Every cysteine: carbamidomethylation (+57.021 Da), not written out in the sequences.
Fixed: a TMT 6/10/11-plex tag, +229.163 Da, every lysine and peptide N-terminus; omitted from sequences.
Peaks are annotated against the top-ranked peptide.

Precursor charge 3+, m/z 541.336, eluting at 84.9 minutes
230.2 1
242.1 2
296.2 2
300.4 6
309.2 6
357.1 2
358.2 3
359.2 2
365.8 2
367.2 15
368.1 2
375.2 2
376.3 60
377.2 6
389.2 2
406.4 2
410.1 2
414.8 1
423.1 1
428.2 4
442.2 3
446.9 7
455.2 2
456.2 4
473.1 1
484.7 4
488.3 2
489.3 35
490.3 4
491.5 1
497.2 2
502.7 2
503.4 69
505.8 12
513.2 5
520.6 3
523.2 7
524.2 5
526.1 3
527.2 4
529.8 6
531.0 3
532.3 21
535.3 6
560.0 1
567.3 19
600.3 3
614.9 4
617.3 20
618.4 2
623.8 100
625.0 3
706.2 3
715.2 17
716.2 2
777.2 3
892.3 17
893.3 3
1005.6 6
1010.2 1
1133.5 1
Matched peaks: y1+ = 376.3 | y2+ = 489.3 | y3+ = 617.3 | y3++ = 309.2 | y4++ = 365.8 | b4+ = 706.2 | b5+ = 777.2 | b6+ = 892.3 | b6++ = 446.9 | b7+ = 1005.6 | b7++ = 503.4 | b8+ = 1133.5 | b8++ = 567.3 | b9++ = 623.8 | y1-H2O+ = 358.2 | y3-NH3+ = 600.3 | b2-H2O+ = 488.3 | y1+ M+1 = 377.2 | y2+ M+1 = 490.3 | y3+ M+1 = 618.4 | b6+ M+1 = 893.3
Peptide candidates: {"YISIADIQIK": "99%"}
Chemical formula: C70[13C]8H130N14[15N]2O20
Calculated mass: 1620.9856 Da
Explained intensity: 69%
Taxon: Mus musculus
Observed mass: 1620.986 Da

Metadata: Sample from Mus musculus. Protein cleavage by trypsin. Dissociation method: CID. Fragment m/z values are accurate only to about 0.5.